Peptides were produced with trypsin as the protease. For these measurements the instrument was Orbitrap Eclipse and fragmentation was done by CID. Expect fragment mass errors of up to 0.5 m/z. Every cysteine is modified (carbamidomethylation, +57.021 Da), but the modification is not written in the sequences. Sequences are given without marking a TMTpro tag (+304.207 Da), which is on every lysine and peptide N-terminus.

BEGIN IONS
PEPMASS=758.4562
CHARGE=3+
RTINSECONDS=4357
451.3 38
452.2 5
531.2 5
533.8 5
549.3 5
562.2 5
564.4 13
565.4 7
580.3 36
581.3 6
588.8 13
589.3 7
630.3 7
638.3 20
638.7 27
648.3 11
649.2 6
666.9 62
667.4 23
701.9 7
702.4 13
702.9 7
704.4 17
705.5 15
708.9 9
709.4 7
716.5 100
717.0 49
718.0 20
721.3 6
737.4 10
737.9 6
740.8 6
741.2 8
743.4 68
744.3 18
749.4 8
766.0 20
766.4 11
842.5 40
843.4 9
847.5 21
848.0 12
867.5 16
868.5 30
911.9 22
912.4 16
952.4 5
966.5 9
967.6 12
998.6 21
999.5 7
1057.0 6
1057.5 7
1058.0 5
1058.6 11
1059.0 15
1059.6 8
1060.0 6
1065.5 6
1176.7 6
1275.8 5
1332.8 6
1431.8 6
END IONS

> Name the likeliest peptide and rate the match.
RPVVVTGYVGVVYEK
How sure: 99%
Runners-up: none close

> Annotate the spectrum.
* 451.3 = y_1
* 452.2 = y_1 isotope
* 549.3 = y_7^2+
* 562.2 = y_2-H2O
* 580.3 = y_2
* 581.3 = y_2 isotope
* 588.8 = b_8^2+
* 638.7 = b_9^2+
* 666.9 = b_10^2+
* 716.5 = b_11^2+
* 743.4 = y_3
* 744.3 = y_3 isotope
* 766.0 = b_12^2+
* 842.5 = y_4
* 843.4 = y_4 isotope
* 847.5 = b_13^2+
* 911.9 = b_14^2+
* 998.6 = y_6
* 999.5 = y_6 isotope
* 1176.7 = b_8
* 1275.8 = b_9
* 1332.8 = b_10
* 1431.8 = b_11

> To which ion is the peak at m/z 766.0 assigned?
The peak at m/z 766.0 is the ion b_12^2+, which here means the first 12 residues (RPVVVTGYVGVV), charge 2+.